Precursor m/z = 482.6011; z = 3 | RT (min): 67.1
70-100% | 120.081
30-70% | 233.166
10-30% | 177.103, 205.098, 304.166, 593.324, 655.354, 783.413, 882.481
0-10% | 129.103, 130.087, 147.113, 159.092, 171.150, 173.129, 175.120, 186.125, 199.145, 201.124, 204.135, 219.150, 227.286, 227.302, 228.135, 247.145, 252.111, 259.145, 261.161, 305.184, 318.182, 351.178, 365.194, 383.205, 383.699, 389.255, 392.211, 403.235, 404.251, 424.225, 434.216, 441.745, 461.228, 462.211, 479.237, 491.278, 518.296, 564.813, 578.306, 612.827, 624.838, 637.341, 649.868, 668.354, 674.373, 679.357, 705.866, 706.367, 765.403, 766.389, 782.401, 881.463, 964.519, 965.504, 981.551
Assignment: FLGFVVQHNVTGK
Match probability: 0.99
Mods: none
Molecular formula: C68H104N18O17
Calculated mass: 1444.7827 Da
Precursor error: -0.8 ppm
Order taken from the database: none
Assigned peaks: 147.11 [y1], 204.14 [y2], 305.18 [y3], 404.25 [y4], 518.30 [y5], 655.35 [y6], 783.41 [y7], 392.21 [y7^2], 882.48 [y8], 441.75 [y8^2], 981.55 [y9], 491.28 [y9^2], 564.81 [y10^2], 593.32 [y11^2], 649.87 [y12^2], 261.16 [b2], 318.18 [b3], 129.10 [y1-H2O], 130.09 [y1-NH3], 186.13 [y2-H2O], 637.34 [y6-H2O], 765.40 [y7-H2O], 766.39 [y7-NH3], 383.21 [y7-H2O^2], 383.70 [y7-NH3^2], 964.52 [y9-NH3], 612.83 [b11-H2O^2], 233.17 [a2], 171.15 [internal-VV-CO], 173.13 [internal-VT-CO], 177.10 [internal-GF-CO], 199.15 [internal-VV], 201.12 [internal-VT], 205.10 [internal-GF], 219.15 [internal-FV-CO], 228.14 [internal-VQ], 247.15 [internal-FV], 252.11 [internal-HN], 304.17 [internal-GFV], 351.18 [internal-HNV], 365.19 [internal-VQH], 403.24 [internal-GFVV], 479.24 [internal-VQHN], 120.08 [immonium F]

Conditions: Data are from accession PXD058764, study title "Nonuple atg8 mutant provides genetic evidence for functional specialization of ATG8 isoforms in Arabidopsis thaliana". Derived from Arabidopsis thaliana. Recorded for this sample: strain: Col-0; material: seedlings, 7-day-old; extract: streptavidin pull-down of biotinylated proteins, on-bead trypsin digest. Proteins were cut into peptides with trypsin. Recorded with HCD fragmentation (instrument: Orbitrap Exploris 480).